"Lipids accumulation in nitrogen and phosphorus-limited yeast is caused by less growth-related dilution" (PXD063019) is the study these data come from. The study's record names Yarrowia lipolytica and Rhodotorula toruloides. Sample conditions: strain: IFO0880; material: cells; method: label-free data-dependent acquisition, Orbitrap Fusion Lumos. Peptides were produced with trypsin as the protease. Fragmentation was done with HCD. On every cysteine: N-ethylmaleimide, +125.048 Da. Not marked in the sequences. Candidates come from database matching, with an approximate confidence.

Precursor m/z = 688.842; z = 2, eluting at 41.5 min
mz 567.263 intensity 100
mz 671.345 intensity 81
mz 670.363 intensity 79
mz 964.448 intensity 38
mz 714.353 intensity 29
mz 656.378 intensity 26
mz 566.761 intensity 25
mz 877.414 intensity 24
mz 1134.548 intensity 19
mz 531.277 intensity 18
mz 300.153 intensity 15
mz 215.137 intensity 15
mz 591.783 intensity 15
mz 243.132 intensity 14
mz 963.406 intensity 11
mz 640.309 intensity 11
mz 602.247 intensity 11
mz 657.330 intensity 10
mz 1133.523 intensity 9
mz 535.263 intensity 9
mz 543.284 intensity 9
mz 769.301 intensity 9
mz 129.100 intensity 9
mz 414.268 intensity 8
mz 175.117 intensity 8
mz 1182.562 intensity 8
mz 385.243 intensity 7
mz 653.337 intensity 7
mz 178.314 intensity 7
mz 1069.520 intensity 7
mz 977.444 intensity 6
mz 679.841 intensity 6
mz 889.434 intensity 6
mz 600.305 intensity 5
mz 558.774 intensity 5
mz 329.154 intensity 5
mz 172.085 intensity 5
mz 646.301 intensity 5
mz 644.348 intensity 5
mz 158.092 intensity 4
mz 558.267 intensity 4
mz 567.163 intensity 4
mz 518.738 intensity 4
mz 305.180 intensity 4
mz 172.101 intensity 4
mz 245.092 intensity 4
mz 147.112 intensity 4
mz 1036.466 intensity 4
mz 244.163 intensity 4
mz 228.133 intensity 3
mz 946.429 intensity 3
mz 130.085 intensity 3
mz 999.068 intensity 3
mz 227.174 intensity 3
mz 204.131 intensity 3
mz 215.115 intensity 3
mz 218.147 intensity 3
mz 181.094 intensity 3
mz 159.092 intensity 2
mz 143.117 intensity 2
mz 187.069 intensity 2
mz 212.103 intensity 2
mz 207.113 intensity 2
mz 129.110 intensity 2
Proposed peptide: LEGLSYGGGPPSSR (prob. 99%)
Chemical formula: C59H93N17O21
Backbone bonds with an ion: 9 of 13
Annotated peaks: 158.092 y1-NH3, 175.117 y1, 212.103 internal-GGP, 215.137 a2, 243.132 b2, 300.153 b3, 543.284 y5, 558.774 y12-H2O++, 600.305 y6, 640.309 y7-NH3, 657.330 y7, 679.841 parent-H2O++, 714.353 y8, 877.414 y9, 946.429 y10-H2O, 964.448 y10, 1134.548 y12